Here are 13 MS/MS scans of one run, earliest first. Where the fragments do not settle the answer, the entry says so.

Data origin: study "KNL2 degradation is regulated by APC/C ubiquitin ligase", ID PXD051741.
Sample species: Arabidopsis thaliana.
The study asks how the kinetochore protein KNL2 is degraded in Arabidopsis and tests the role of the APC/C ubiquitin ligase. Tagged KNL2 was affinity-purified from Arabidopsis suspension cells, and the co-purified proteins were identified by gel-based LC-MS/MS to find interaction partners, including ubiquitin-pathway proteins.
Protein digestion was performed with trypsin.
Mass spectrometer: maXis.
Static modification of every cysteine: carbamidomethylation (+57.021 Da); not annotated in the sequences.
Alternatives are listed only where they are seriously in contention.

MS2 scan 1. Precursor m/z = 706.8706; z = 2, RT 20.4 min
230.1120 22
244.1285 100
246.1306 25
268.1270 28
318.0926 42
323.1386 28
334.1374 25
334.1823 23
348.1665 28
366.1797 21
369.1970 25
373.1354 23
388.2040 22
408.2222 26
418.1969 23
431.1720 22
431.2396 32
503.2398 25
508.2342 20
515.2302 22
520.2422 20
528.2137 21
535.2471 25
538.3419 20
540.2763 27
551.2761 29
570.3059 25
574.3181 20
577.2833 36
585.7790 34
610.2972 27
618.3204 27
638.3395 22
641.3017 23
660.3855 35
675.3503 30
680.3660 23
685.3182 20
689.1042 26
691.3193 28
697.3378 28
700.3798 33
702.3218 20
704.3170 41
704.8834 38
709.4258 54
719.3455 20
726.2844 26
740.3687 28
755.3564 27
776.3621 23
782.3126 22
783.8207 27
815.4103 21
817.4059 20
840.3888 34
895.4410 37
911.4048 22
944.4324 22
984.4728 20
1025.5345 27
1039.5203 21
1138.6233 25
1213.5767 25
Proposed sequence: HHIDHITIPSSR [90%]
Molecular formula: C61H97N21O18
Share of listed intensity explained: 7%
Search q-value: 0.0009
Neutral mass: 1411.727 Da
Residues the ladder does not order: H5-R12
Explained peaks: 1025.5345 y9 | 503.2398 b4 | 1138.6233 y10 | 638.3395 y11^2+ | 388.2040 b3

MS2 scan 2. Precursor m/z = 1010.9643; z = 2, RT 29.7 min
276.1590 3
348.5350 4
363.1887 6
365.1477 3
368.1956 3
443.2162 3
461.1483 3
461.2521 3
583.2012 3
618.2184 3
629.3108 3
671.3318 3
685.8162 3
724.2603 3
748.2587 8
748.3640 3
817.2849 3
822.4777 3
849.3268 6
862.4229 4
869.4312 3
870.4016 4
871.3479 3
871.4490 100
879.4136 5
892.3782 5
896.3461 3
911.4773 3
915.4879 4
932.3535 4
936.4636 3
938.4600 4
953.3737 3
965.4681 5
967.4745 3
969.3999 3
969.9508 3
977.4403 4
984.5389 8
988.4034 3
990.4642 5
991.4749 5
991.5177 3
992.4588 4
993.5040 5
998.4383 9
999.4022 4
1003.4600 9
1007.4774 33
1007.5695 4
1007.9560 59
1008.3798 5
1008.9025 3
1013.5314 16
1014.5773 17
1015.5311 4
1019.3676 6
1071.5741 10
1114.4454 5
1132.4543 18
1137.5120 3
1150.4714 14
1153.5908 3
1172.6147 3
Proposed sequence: SGTEDEETTSLPPSQTDVK [90%]
Molecular formula: C82H133N21O38
Share of listed intensity explained: 37%
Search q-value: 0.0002
Neutral mass: 2019.914 Da
Residues the ladder does not order: S1-E7, P12-K19
Explained peaks: 871.4490 y8 | 1132.4543 b11-H2O | 1150.4714 b11 | 1071.5741 y10 | 748.2587 b7 | 984.5389 y9 | 1019.3676 b10-H2O | 849.3268 b8 | 879.4136 y16-H2O^2+ | 932.3535 b9-H2O | 1172.6147 y11

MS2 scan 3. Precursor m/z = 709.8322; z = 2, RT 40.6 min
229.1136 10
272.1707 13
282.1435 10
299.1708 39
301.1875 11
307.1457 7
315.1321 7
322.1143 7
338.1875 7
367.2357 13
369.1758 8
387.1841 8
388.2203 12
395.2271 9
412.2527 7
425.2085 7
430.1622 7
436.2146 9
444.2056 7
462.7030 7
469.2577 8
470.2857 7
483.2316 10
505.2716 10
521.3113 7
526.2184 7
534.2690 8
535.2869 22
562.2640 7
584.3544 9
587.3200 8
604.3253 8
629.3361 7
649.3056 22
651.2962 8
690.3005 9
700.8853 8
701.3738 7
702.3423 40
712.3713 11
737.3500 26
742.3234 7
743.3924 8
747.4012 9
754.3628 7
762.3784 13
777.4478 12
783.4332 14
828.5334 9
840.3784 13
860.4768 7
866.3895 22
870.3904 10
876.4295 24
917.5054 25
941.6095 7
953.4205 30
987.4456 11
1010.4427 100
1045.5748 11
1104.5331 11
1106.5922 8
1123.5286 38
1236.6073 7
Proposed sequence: AENDLNLDNLCK [90%]
Molecular formula: C57H95N17O23S
Share of listed intensity explained: 12%
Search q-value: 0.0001
Neutral mass: 1417.650 Da
Residues the ladder does not order: A1-N3, N9-L10, C11-K12
Explained peaks: 876.4295 y7 | 649.3056 y5 | 762.3784 y6 | 1104.5331 y9 | 534.2690 y4 | 315.1321 b3 | 307.1457 y2 | 526.2184 b5-NH3 | 430.1622 b4

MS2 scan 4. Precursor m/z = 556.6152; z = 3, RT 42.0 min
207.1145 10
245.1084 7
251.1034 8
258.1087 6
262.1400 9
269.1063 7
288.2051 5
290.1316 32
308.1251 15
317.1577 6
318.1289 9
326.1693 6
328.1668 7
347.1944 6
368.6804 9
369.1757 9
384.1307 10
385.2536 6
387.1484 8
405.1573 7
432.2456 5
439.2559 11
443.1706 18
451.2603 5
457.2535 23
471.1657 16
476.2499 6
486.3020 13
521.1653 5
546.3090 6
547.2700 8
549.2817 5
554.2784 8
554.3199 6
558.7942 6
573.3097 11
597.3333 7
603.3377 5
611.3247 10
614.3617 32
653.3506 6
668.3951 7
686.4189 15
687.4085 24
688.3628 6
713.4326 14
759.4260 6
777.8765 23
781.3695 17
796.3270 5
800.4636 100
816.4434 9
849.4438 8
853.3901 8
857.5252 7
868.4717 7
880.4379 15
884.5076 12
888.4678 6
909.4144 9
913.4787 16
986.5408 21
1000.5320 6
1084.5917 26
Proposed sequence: ISDMHPVEIVDAVDK [90%]
Molecular formula: C72H118N18O25S
Share of listed intensity explained: 13%
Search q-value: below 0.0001
Neutral mass: 1666.824 Da
Residues the ladder does not order: S2-M4, P6-V7, I9-V10, A12-V13, D14-K15
Explained peaks: 1084.5917 y10 | 777.8765 y14^2+ | 611.3247 y11^2+ | 262.1400 y2 | 909.4144 b8 | 547.2700 y5 | 759.4260 y7 | 888.4678 y8 | 432.2456 y4

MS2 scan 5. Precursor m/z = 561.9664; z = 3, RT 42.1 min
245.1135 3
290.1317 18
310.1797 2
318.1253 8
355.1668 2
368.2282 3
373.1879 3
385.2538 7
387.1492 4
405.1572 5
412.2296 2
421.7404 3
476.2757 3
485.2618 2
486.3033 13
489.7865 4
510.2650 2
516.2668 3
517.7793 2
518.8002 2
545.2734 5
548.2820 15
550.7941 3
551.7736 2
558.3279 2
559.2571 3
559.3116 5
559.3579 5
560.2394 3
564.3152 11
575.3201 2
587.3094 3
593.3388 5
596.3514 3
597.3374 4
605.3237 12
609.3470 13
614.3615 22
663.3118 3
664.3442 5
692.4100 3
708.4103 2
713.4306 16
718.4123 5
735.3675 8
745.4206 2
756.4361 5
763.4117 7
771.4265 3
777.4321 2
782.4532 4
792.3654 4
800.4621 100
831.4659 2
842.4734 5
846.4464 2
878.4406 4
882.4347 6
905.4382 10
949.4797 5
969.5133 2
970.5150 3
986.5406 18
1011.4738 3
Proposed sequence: VHTAALVNCIETSLR [90%]
Molecular formula: C71H122N22O23S
Share of listed intensity explained: 8%
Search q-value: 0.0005
Neutral mass: 1682.877 Da
Residues the ladder does not order: V1-L6, T12-R15
Explained peaks: 605.3237 y5 | 718.4123 y6 | 593.3388 b6 | 878.4406 y7 | 587.3094 y5-H2O | 476.2757 y4 | 692.4100 b7

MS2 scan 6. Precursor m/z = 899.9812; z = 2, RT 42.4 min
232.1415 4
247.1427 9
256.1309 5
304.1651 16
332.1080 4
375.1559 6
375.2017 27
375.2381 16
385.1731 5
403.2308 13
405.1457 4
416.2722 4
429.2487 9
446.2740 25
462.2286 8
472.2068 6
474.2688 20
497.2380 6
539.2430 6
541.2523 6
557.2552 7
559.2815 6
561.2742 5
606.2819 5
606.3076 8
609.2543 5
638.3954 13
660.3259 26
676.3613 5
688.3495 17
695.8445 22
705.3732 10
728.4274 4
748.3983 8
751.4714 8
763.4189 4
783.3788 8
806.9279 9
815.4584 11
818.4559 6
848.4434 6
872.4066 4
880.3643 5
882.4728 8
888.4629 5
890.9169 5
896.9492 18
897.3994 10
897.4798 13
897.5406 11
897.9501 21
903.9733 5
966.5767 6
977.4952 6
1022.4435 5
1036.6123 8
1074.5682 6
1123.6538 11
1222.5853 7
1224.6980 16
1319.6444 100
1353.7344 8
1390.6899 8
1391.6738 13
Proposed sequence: SVSATETSADVLHGIAIK [90%]
Molecular formula: C77H131N21O28
Share of listed intensity explained: 13%
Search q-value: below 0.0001
Neutral mass: 1797.948 Da
Residues the ladder does not order: S1-V2, A4-T5, A9-V11, H13-K18
Explained peaks: 1224.6980 y12 | 638.3954 y6 | 1123.6538 y11 | 806.9279 y16^2+ | 1036.6123 y10 | 1353.7344 y13 | 751.4714 y7 | 557.2552 b6-H2O | 256.1309 b3-H2O | 763.4189 y15^2+

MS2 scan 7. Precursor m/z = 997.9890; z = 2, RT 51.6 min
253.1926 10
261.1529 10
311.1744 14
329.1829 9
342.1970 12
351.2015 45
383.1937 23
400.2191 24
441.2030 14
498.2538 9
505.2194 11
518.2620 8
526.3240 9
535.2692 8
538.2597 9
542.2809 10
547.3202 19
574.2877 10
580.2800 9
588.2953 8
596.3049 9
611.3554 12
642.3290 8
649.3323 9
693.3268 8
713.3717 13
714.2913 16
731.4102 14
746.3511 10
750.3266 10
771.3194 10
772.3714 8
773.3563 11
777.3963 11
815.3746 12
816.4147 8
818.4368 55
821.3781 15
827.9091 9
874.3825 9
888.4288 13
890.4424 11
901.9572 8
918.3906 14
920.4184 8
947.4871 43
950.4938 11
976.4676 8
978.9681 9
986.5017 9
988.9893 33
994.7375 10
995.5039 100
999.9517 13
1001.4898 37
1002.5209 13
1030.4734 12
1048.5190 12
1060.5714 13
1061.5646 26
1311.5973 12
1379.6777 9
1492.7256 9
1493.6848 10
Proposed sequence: QSLASEDGFIESPSPVGFK [99%]
Molecular formula: C89H135N21O31
Share of listed intensity explained: 39%
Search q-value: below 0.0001
Neutral mass: 1993.963 Da
Residues the ladder does not order: Q1-S2, S5-E6, D7-F9, P13-S14, P15-V16, G17-K19
Explained peaks: 818.4368 y8 | 351.2015 y3 | 947.4871 y9 | 988.9893 p-H2O^2+ | 400.2191 b4 | 383.1937 b4-NH3 | 547.3202 y5 | 714.2913 b7-NH3 | 731.4102 y7 | 311.1744 b3-H2O | 918.3906 b9-NH3 | 1060.5714 y10 | 1030.4734 b10-H2O | 890.4424 y17^2+ | 771.3194 b8-NH3 | 746.3511 y14-NH3^2+ | 1379.6777 y13 | 329.1829 b3

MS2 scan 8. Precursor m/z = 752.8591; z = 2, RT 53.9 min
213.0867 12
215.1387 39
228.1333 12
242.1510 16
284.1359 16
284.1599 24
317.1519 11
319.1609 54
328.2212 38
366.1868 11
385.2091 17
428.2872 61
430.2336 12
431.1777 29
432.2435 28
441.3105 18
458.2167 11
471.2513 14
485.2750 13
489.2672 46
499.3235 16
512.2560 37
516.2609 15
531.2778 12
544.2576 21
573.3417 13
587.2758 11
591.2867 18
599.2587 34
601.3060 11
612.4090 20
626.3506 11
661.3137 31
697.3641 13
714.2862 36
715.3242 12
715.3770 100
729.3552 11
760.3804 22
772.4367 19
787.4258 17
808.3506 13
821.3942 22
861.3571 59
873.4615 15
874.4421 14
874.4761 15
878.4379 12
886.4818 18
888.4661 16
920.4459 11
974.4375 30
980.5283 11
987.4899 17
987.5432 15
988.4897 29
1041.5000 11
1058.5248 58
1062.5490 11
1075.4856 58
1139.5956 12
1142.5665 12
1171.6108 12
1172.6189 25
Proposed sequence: STLQTLFDYTCR [90%]
Molecular formula: C65H101N17O22S
Share of listed intensity explained: 21%
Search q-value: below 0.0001
Neutral mass: 1503.704 Da
Residues the ladder does not order: S1-Q4, Y9-R12
Explained peaks: 861.3571 y6 | 1075.4856 y8 | 714.2862 y5 | 599.2587 y4 | 974.4375 y7 | 431.1777 y6^2+ | 284.1599 b3-H2O | 430.2336 b4 | 531.2778 b5 | 626.3506 b6-H2O

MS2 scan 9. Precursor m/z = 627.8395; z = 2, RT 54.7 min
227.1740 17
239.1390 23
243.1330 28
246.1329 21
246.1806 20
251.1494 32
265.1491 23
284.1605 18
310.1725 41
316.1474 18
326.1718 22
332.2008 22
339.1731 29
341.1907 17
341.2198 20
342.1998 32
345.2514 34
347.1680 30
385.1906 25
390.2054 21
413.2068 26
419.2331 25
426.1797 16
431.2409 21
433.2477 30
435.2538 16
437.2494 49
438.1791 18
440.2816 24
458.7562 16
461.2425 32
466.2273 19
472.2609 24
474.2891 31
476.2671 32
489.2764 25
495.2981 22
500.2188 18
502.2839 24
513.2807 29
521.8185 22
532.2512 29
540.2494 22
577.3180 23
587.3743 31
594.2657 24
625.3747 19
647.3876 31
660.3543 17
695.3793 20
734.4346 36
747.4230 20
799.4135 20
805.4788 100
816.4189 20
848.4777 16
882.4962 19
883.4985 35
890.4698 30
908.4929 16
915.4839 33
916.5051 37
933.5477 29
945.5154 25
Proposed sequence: SSFQAFLEVVK [99%]
Molecular formula: C59H91N13O17
Share of listed intensity explained: 24%
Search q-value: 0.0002
Neutral mass: 1253.664 Da
Residues the ladder does not order: S1-F3, V10-K11
Explained peaks: 805.4788 y7 | 916.5051 y8-NH3 | 734.4346 y6 | 345.2514 y3 | 342.1998 int LEV | 474.2891 y4 | 587.3743 y5 | 347.1680 int FQA | 933.5477 y8 | 246.1806 y2 | 458.7562 y8-NH3^2+
Likely co-fragmented peptide: VETGMIKPGMVVTFAPTGLTTEVK (4+), giving 476.2671 y4 | 577.3180 y5 | 747.4230 y7 | 945.5154 y9

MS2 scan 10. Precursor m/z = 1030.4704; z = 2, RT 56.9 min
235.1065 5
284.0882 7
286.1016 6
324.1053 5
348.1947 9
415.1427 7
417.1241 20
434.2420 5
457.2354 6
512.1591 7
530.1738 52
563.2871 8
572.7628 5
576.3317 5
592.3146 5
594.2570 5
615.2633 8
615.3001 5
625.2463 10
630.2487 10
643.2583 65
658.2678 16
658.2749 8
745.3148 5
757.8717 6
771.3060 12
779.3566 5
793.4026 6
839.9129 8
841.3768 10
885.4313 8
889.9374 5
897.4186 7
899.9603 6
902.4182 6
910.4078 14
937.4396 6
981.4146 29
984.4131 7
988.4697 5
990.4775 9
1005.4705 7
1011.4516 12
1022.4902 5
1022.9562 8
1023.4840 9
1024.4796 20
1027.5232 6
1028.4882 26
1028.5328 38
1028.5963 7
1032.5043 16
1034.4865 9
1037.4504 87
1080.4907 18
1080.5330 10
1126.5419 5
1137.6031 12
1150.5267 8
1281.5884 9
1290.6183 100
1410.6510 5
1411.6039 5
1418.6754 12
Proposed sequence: SFIQSSEMLPSFEDAESR [90%]
Molecular formula: C88H134N22O33S
Share of listed intensity explained: 19%
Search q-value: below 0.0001
Neutral mass: 2058.926 Da
Residues the ladder does not order: S1-F2, Q4-S5, S6-E7, P10-R18
Explained peaks: 1037.4504 y9 | 910.4078 b8 | 1281.5884 y11 | 348.1947 b3 | 1023.4840 b9 | 1150.5267 y10 | 563.2871 b5 | 1005.4705 b9-H2O | 779.3566 b7 | 235.1065 b2

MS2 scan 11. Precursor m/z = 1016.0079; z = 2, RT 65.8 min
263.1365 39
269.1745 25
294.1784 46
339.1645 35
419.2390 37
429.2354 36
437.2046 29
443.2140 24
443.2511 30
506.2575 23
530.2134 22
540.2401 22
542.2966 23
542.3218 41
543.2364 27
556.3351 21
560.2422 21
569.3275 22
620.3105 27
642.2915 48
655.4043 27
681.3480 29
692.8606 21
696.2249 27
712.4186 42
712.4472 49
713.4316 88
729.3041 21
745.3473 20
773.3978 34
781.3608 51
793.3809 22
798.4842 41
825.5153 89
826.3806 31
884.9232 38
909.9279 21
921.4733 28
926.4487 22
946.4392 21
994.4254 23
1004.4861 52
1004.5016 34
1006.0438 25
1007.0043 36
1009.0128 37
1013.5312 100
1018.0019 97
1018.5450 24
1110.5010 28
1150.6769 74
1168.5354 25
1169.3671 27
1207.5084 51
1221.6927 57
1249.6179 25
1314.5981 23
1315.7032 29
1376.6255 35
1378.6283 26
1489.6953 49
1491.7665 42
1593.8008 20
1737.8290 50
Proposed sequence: IVTDILGLEDHLGDMDFK [90%]
Molecular formula: C90H143N21O30S
Share of listed intensity explained: 26%
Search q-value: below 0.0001
Neutral mass: 2030.001 Da
Residues the ladder does not order: I1-V2, T3-D4, E9-D14, M15-D16, F17-K18
Explained peaks: 825.5153 b8 | 1737.8290 b16 | 1489.6953 y13 | 294.1784 y2 | 1491.7665 b14 | 712.4186 b7 | 542.3218 b5 | 1007.0043 p-H2O^2+ | 429.2354 b4 | 1376.6255 y12 | 443.2511 int TDIL | 655.4043 b6 | 540.2401 y4 | 793.3809 y14-NH3^2+ | 909.9279 y16^2+ | 745.3473 y13^2+

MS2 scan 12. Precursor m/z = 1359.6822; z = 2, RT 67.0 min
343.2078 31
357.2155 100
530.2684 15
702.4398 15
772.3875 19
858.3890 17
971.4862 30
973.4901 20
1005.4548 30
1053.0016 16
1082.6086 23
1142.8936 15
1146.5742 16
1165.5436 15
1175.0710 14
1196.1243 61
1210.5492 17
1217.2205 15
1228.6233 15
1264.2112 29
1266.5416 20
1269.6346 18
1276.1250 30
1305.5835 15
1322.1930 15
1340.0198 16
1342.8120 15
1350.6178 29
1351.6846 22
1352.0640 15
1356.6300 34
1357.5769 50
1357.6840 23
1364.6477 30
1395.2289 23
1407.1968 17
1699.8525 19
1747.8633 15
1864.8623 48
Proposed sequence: VAASGDASQAFPLQFGSLGPDLM(ox)VPAR [60%]; or anything else [40%]
Neutral mass: 2717.350 Da
Explained peaks: 343.2078 y3 | 971.4862 y9 | 1005.4548 b11 | 1357.6840 y13-H2O | 858.3890 b10 | 1228.6233 y12 | 1747.8633 b18

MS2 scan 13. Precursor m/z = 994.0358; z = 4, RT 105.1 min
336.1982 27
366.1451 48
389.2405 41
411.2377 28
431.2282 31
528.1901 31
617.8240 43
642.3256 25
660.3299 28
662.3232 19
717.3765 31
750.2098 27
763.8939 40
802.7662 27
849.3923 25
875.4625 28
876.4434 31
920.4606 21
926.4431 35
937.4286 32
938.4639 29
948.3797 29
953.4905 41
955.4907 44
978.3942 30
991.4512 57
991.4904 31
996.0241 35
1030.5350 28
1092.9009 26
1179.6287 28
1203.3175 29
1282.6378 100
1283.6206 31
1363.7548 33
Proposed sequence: LPDSEIGQIPTVIFGTVNGVIGVIASLPQEQYTFLEK [60%]; or anything else [40%]
Neutral mass: 3972.114 Da
Explained peaks: 1282.6378 y10 | 953.4905 b9 | 389.2405 y3 | 1363.7548 b13